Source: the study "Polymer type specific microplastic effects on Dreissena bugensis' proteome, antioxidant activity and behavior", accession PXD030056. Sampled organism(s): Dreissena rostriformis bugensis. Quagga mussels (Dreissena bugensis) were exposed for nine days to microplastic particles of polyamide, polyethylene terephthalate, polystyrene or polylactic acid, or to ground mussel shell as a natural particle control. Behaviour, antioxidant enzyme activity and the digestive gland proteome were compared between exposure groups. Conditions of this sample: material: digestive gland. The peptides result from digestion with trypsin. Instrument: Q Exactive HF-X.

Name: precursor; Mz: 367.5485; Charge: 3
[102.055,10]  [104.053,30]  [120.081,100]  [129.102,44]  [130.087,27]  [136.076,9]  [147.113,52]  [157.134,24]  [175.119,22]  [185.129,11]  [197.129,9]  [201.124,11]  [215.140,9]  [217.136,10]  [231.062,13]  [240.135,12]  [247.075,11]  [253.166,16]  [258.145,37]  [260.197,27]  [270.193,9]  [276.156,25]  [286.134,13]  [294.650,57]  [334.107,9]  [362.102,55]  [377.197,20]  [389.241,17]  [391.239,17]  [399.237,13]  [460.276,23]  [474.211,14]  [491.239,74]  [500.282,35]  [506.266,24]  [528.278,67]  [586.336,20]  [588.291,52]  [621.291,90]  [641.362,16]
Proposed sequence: LREELAIEK
Confidence: confident, 99%
Elemental formula: C48H85N13O16; Monoisotopic mass: 1099.6237 Da; Cleavages seen: 7 of 8; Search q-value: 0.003; Precursor neutral mass: 1099.624 Da
Fragment ions:
[102.055,10](imm. E)  [104.053,30](?)  [120.081,100](?)  [129.102,44](y1-H2O)  [130.087,27](y1-NH3)  [136.076,9](?)  [147.113,52](y1)  [157.134,24](?)  [175.119,22](?)  [185.129,11](?)  [197.129,9](?)  [201.124,11](?)  [215.140,9](?)  [217.136,10](?)  [231.062,13](?)  [240.135,12](?)  [247.075,11](?)  [253.166,16](b2-NH3)  [258.145,37](y2-H2O)  [260.197,27](?)  [270.193,9](b2)  [276.156,25](y2)  [286.134,13](?)  [294.650,57](?)  [334.107,9](?)  [362.102,55](?)  [377.197,20](?)  [389.241,17](y3)  [391.239,17](?)  [399.237,13](b3)  [460.276,23](y4)  [474.211,14](?)  [491.239,74](?)  [500.282,35](a4)  [506.266,24](?)  [528.278,67](b4)  [586.336,20](?)  [588.291,52](?)  [621.291,90](?)  [641.362,16](b5)